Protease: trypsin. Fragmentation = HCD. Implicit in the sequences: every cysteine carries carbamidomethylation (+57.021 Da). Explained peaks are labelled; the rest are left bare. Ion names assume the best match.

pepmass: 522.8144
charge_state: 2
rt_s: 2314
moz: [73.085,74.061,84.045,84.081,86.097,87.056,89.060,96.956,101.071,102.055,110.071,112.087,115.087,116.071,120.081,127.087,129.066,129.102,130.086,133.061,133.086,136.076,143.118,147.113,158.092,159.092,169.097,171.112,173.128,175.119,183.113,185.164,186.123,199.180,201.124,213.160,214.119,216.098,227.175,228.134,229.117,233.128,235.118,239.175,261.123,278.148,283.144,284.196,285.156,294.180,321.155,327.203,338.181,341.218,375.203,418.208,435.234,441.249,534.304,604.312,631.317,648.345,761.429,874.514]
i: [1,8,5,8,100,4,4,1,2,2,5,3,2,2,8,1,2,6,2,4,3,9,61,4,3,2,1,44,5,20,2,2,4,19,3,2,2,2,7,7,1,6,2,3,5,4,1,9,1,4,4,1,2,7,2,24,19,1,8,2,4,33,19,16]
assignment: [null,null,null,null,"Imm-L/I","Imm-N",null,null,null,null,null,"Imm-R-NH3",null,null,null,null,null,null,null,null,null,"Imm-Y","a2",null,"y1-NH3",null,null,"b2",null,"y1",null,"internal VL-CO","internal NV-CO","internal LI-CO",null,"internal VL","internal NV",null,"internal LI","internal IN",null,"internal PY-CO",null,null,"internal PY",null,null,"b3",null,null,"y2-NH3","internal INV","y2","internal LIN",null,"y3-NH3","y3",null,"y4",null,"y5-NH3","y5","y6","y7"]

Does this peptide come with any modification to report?
None to report.

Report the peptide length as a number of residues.
Its length is 9 residues.

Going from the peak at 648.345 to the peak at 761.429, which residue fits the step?
A residue mass of 113.084, that of leucine or isoleucine (L/I), matches the observed gap of 113.084.

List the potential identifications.
1. AVLINVPYR (0.99)